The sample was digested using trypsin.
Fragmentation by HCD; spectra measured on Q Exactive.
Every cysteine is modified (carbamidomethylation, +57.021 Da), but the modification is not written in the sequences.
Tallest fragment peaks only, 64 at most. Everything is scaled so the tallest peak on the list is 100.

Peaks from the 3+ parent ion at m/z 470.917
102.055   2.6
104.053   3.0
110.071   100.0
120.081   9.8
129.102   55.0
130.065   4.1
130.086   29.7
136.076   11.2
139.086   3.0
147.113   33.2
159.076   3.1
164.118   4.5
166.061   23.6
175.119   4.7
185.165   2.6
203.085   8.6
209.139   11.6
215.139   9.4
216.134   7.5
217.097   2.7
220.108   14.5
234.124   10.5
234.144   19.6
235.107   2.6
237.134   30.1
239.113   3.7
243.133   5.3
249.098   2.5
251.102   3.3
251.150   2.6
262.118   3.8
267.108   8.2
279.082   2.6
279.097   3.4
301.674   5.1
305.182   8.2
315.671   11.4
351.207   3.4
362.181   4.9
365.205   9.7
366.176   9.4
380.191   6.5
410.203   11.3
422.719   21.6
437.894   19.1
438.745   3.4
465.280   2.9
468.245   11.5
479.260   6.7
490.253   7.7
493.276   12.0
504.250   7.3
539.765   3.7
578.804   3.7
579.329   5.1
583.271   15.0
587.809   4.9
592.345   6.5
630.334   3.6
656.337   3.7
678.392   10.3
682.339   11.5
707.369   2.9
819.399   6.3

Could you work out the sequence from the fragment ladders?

Neutral mass 1409.729 Da (precursor m/z 470.917, 3+).

The y series is read from the C-terminus and starts from water plus a proton (19.018):
y1 147.113: +128.095 = K
y2 234.144: +87.031 = S
y3 305.182: +71.038 = A
y4 468.245: +163.063 = Y
y5 583.271: +115.026 = D
y6 682.339: +99.068 = V
y7 819.399: +137.060 = H
MH+ exceeds the last y ion by 591.34, corresponding to a stretch that the mass alone does not identify

b-ion ladder, read starting at the N-terminus, from a single proton (1.007):
b2 237.134: +236.127 = possibly H + V (order not shown)
b3 366.176: +129.042 = E
b4 479.260: +113.084 = L/I
b5 592.345: +113.085 = L/I

Result: <236.127>ELLHVDYASK, incomplete where a mass is shown. Any L could be I.

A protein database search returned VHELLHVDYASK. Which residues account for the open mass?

VH accounts for the 236.127 gap (calc. 236.127).
Whole peptide: calculated 1409.730 Da, measured 1409.729.

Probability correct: 99%
Peak identities: 102.06 immonium E, 110.07 immonium H, 129.10 y1-H2O, 130.09 y1-NH3, 136.08 immonium Y, 147.11 y1, 159.08 internal AS, 209.14 a2, 215.14 internal EL-CO, 216.13 y2-H2O, 234.14 y2, 235.11 internal YA, 237.13 b2, 239.11 internal HE-CO, 243.13 internal EL, 249.10 internal HE-H2O, 251.10 internal DY-CO, 251.15 internal LH, 267.11 internal HE, 279.10 internal DY, 305.18 y3, 362.18 internal HEL-H2O, 365.21 b6++, 366.18 b3, 380.19 internal HEL, 410.20 y7++, 437.89 y11+++, 468.25 y4, 479.26 b4, 493.28 internal HELL, 578.80 y10-H2O++, 583.27 y5, 587.81 y10++, 592.35 b5, 656.34 y11++, 682.34 y6, 819.40 y7